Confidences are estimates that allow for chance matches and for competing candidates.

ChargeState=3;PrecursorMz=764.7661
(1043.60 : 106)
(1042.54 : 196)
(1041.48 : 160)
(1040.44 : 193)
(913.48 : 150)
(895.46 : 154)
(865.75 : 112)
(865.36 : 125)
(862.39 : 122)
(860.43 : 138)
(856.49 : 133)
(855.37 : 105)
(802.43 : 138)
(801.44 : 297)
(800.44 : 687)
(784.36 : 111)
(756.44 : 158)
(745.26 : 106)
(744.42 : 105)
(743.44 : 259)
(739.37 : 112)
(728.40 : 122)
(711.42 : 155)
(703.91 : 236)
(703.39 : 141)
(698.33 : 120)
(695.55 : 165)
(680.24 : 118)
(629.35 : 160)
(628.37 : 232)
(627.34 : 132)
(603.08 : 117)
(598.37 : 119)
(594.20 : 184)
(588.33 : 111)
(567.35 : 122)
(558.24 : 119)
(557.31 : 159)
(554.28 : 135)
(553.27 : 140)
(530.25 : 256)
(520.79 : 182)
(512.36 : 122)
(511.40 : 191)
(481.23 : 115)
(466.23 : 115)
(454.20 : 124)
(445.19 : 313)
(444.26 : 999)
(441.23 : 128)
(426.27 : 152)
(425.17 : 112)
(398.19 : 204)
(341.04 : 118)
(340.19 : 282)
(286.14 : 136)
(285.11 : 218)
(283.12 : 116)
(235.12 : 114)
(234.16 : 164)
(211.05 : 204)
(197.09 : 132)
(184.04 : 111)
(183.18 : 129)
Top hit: VGQLITSGVNAPLEIGN(+0.98)ALPLSK
Match confidence: 95%
Formula: C102H174N26O33
Precursor mass error: +1.2 ppm
Share of listed intensity explained: 47%
Bonds covered: 13 of 22
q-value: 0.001
Taxon: Trichodesmium erythraeum
Neutral mass: 2291.276 Da
Order not fixed by the main ion series: V1-Q3, I5-G8, N10-A11, P12-L13, P20-L21, S22-K23
Marked peaks: 234.16 (y2) | 285.11 (b3) | 398.19 (b4) | 426.27 (y4-H2O) | 444.26 (y4) | 445.19 (y4 M+1) | 520.79 (b11++) | 557.31 (y5) | 627.34 (y12++) | 628.37 (y6) | 728.40 (a8) | 739.37 (b8-NH3) | 743.44 (y7) | 744.42 (y7 M+1) | 756.44 (b8) | 800.44 (y8) | 801.44 (y8 M+1) | 855.37 (b9) | 895.46 (y9-H2O) | 913.48 (y9) | 1042.54 (y10) | 1043.60 (y10 M+1)

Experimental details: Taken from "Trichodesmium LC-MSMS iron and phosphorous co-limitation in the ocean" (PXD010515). The biological source of the sample is Trichodesmium erythraeum IMS101. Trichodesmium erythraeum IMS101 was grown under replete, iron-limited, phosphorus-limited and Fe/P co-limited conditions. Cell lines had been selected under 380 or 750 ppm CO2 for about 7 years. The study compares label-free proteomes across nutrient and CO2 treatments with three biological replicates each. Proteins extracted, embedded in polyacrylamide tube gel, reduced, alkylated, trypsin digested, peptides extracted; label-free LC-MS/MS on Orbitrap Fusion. Recorded for this sample: strain: IMS101. The peptides result from digestion with trypsin. Source instrument: Orbitrap Fusion. Fragment m/z values are accurate only to about 0.5.